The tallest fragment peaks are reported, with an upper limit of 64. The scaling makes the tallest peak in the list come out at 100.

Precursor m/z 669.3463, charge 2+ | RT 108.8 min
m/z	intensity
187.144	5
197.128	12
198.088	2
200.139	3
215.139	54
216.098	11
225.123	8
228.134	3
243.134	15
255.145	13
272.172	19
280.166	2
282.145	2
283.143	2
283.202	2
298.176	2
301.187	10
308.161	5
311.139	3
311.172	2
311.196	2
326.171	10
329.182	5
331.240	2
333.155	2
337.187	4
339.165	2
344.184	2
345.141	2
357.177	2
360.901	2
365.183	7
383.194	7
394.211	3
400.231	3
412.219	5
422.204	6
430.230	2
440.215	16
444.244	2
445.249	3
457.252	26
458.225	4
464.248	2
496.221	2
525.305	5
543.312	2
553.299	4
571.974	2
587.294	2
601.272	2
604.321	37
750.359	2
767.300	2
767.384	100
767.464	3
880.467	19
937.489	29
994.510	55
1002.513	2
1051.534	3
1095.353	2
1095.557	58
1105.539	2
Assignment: ELTGGIYFGQPR
Estimated confidence: 99%
Close rivals: -
Mods: none; Chemical formula: C61H92N16O18; Calculated mass: 1336.6776 Da; Error: +0.4 ppm; Intensity explained: 83%; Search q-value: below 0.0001; Source protein: 3-isopropylmalate dehydrogenase (leuB, P59028)
Interpreted peaks: 198.09: int(TGG-H2O); 215.14: a_2; 216.10: int(TGG); 225.12: b_2-H2O; 228.13: int(GGI); 243.13: b_2; 255.15: y_2-NH3; 272.17: y_2; 283.14: int(YF-CO); 311.14: int(YF); 326.17: b_3-H2O; 329.18: int(LTGG); 333.16: int(FGQ); 344.18: b_3; 383.19: b_4-H2O; 400.23: y_3; 430.23: a_5; 440.22: b_5-H2O; 457.25: y_4; 458.23: b_5; 496.22: int(YFGQ); 553.30: b_6-H2O; 587.29: y_5-NH3; 604.32: y_5; 750.36: y_6-NH3; 767.38: y_6; 880.47: y_7; 937.49: y_8; 994.51: y_9; 1095.56: y_10

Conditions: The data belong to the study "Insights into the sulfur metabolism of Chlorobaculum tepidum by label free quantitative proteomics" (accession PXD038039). Derived from Chlorobaculum tepidum TLS. Recorded for this sample: material: whole cell lysate; time: 20 hours post incubation. The digesting enzyme was trypsin. Fragmentation: HCD.